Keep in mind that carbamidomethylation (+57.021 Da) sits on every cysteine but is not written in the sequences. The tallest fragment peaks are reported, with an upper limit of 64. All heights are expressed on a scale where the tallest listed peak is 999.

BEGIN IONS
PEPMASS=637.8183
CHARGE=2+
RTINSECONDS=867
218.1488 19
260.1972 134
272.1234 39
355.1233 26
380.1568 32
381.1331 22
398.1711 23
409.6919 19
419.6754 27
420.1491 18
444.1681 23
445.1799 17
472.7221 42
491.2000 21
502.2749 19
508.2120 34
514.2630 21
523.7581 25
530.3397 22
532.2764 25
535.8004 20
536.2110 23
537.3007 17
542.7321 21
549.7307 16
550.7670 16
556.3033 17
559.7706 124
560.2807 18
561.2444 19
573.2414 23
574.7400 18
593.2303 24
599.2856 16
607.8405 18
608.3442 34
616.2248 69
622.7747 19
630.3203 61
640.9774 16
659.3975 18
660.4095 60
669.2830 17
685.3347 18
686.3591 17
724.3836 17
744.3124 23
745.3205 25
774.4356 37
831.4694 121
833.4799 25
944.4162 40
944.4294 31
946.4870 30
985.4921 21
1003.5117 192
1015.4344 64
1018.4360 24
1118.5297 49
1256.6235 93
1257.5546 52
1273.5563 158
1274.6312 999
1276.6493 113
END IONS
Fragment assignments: y2 at 260.1972, y6 at 659.3975, y7 at 774.4356, y8 at 831.4694, y9 at 946.4870, y10 at 1003.5117, y11 at 1118.5297, y11(2+) at 559.7706, b3 at 272.1234, b5 at 444.1681, b7 at 616.2248, b11 at 1015.4344, b11(2+) at 508.2120, y10-18 at 985.4921, y11-18(2+) at 550.7670, prec at 1274.6312
Proposed peptides: {"GVDGDGDGKVDLK": "99%"}
Modified residues: none
Chemical formula: C52H87N15O22
Precursor error: +5.5 ppm
Bond coverage: 7 of 12
Source protein: Hypothetical transglycolase (BruAb1_1443, Q57C61)
Location: 214-226
Observed mass: 1273.622 Da
Order not shown by the fragments: G1-V2, G8-D11, L12-K13

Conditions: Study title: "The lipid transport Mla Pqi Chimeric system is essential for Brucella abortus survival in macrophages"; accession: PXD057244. The sample originates from Brucella abortus. Sample details: material: cell lysate; extract: Strep-tag affinity pull-down of MpcA (MagStrep XT beads). Proteins were digested with trypsin. The instrument in this experiment was timsTOF Pro.